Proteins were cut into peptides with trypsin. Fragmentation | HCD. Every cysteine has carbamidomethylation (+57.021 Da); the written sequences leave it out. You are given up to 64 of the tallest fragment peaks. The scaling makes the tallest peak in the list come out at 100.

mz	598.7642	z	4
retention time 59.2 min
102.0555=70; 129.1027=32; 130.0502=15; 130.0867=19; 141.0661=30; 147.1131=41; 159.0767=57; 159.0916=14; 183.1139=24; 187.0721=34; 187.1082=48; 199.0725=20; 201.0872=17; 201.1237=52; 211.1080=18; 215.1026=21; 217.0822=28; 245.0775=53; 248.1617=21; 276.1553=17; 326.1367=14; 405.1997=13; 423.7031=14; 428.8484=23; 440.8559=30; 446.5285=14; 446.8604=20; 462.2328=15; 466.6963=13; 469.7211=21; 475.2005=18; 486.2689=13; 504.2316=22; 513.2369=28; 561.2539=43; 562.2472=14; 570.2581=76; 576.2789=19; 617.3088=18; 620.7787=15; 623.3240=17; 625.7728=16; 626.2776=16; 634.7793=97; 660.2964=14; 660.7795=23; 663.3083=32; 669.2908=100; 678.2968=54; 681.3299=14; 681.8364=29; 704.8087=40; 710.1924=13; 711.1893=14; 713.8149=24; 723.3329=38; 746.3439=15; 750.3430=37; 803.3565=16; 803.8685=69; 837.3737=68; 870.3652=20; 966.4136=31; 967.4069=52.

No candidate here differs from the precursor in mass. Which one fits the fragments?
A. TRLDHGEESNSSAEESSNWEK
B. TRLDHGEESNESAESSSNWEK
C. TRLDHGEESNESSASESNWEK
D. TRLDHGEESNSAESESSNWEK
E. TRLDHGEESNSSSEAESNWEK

The peptide is TRLDHGEESNESAESSSNWEK (B). How many b and y ions does each candidate match? 12 for A, 17 for B, 13 for C, 14 for D and 11 for E.

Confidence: 0.99
Ions assigned: {"immonium E": 102.0555, "y(1)-H2O": 129.1027, "y(1)-NH3": 130.0867, "int SA-H2O": 141.0661, "y(1)": 147.1131, "int SA": 159.0767, "immonium W": 159.0916, "int GE": 187.0721, "int ES-H2O": 199.0725, "int AE": 201.0872, "int ES": 217.0822, "y(2)": 276.1553, "b(7)++": 405.1997, "y(3)": 462.2328, "b(8)++": 469.7211, "y(8)-NH3++": 475.2005, "b(4)": 486.2689, "b(9)-H2O++": 504.2316, "b(9)++": 513.2369, "b(10)-H2O++": 561.2539, "b(10)++": 570.2581, "y(4)": 576.2789, "b(5)": 623.3240, "b(11)-H2O++": 625.7728, "b(11)-H2O++ isotope": 626.2776, "b(11)++": 634.7793, "y(5)": 663.3083, "b(12)-H2O++": 669.2908, "b(12)++": 678.2968, "b(13)-H2O++": 704.8087, "b(13)++": 713.8149, "y(6)": 750.3430, "y(7)": 837.3737, "y(8)": 966.4136}